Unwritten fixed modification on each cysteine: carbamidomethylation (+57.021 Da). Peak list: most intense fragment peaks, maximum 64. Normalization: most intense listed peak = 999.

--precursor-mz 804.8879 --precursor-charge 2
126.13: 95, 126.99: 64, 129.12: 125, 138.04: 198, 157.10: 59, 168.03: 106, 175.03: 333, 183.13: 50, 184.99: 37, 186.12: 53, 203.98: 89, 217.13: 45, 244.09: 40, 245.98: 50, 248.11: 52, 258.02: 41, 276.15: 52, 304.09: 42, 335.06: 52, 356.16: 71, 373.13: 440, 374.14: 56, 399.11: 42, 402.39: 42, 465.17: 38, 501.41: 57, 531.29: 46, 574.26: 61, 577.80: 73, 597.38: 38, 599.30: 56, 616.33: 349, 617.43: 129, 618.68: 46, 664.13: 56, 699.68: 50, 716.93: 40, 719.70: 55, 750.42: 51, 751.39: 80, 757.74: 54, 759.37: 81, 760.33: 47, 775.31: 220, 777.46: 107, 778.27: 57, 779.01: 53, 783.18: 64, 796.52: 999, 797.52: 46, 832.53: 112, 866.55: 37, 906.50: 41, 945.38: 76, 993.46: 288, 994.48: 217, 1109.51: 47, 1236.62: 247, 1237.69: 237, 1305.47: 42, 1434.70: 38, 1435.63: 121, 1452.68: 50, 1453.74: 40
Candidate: RTDKDSEISCLER, very high, 99%
Elemental formula: C63H109N21O26S
Theoretical neutral mass: 1607.7573 Da
Precursor error: +2.4 ppm
Matched intensity: 53%
Bonds covered: 10 of 12
Order not fixed by the main ion series: S9-L11
Interpreted peaks:
| m/z | ion |
|---|---|
| 373.13 | b3 |
| 616.33 | b5 |
| 175.03 | y1 |
| 993.46 | y8 |
| 1236.62 | y10 |
| 1237.69 | y10 iso1 |
| 994.48 | y8 iso1 |
| 617.43 | b5 iso1 |
| 129.12 | a1 |
| 1435.63 | y12-NH3 |
| 832.53 | b7 |
| 777.46 | y6 |
| 759.37 | y6-H2O |
| 945.38 | b8 |
| 356.16 | b3-NH3 |
| 157.10 | y1-H2O |
| 501.41 | b4 |
| 778.27 | y6 iso1 |
| 374.14 | b3 iso1 |
| 599.30 | b5-NH3 |
| 664.13 | y5 |
| 1452.68 | y12 |
| 1305.47 | b11 |
| 304.09 | y2 |
| 399.11 | y3-H2O |
| 906.50 | y7 |
| 258.02 | b2 |
| 1453.74 | y12 iso1 |

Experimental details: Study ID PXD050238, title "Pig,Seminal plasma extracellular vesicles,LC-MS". The sample was sourced from Sus scrofa domesticus. Experimental condition: strain: Yorkshire; material: seminal plasma extracellular vesicles; extract: ultracentrifugation-isolated vesicles, urea lysis, FASP trypsin digest. For digestion, trypsin was used. Acquisition details: instrument Orbitrap Fusion, fragmentation HCD. Expect fragment mass errors of up to 0.5 m/z.